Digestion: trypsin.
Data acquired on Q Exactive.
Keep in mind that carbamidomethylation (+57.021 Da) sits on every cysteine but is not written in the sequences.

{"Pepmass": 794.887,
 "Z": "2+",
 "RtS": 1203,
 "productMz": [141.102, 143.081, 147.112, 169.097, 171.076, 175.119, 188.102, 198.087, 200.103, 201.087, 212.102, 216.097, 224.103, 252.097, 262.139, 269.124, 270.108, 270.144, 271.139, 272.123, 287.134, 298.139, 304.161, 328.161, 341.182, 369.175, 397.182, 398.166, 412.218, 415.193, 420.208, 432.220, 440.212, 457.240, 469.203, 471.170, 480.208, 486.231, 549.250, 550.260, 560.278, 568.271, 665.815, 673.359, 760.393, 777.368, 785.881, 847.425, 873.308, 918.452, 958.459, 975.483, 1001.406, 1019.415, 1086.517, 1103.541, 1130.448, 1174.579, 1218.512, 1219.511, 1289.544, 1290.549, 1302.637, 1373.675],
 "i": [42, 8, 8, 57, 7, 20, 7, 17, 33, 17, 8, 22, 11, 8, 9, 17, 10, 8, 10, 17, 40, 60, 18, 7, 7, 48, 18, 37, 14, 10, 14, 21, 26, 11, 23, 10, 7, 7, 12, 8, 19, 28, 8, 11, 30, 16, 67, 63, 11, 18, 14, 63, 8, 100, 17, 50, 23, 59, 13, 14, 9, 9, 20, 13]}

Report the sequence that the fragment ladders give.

The precursor has m/z 794.887 and charge 2+, which gives a neutral mass of 1587.759 Da.

y ions: C-terminus first, starting mass water plus a proton (19.018):
y1 175.119: +156.101 = R
y2 304.161: +129.042 = E
y3 432.220: +128.059 = Q
y4 560.278: +128.058 = Q
y5 673.359: +113.081 = L/I
y6 760.393: +87.034 = S
y7 847.425: +87.032 = S
y8 975.483: +128.058 = Q
y9 1103.541: +128.058 = Q
y10 1174.579: +71.038 = A
y11 1302.637: +128.058 = Q
y12 1373.675: +71.038 = A
Gap from the last y ion to MH+: 215.09 = a gap consistent with N + T, or Q + S

The b ladder begins at 1.007 (a proton) and is read from the N-terminus:
b2 216.097: +215.090 = a gap consistent with N + T, or Q + S
b3 287.134: +71.037 = A
b4 415.193: +128.059 = Q
b5 486.231: +71.038 = A

That gives <gap 215.090>AQAQQSSLQQER; these steps do not settle the rest. Leu and Ile weigh the same, so both are written L.

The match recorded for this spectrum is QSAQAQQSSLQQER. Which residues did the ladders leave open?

215.090 = QS (calculated 215.091)
The peptide's calculated mass is 1587.760 Da.

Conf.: secure
Peak annotations:
175.119: y_1
304.161: y_2
432.220: y_3
560.278: y_4
673.359: y_5
760.393: y_6
847.425: y_7
975.483: y_8
1103.541: y_9
1174.579: y_10
1302.637: y_11
1373.675: y_12
216.097: b_2
287.134: b_3
415.193: b_4
486.231: b_5
958.459: y_8-NH3
1086.517: y_9-NH3
198.087: b_2-H2O
269.124: b_3-H2O
270.108: b_3-NH3
397.182: b_4-H2O
398.166: b_4-NH3
469.203: b_5-NH3
188.102: a_2
785.881: precursor-H2O^2
200.103: int AQ
271.139: int AQA
328.161: int QAQ
457.240: int SLQQ